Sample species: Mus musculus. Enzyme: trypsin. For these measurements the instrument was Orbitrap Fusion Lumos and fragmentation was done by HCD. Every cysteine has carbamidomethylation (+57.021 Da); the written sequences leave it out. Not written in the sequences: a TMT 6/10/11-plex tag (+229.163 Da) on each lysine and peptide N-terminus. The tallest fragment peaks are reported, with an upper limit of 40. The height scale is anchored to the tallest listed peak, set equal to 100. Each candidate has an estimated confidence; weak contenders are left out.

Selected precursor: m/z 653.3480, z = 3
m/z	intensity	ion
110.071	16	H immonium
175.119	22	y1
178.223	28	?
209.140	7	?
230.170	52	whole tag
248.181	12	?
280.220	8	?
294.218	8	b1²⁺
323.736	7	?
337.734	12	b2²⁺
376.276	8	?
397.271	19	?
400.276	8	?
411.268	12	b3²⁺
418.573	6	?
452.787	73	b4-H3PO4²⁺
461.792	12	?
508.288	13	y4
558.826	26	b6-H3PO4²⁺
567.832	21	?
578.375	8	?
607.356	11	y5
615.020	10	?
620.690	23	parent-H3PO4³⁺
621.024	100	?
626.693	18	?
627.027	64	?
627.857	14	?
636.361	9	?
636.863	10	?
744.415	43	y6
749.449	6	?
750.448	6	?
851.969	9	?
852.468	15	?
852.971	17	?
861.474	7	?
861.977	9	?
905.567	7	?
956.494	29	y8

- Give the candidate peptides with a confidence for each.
  1. KSFT(ph)PDHVVYAR [0.99]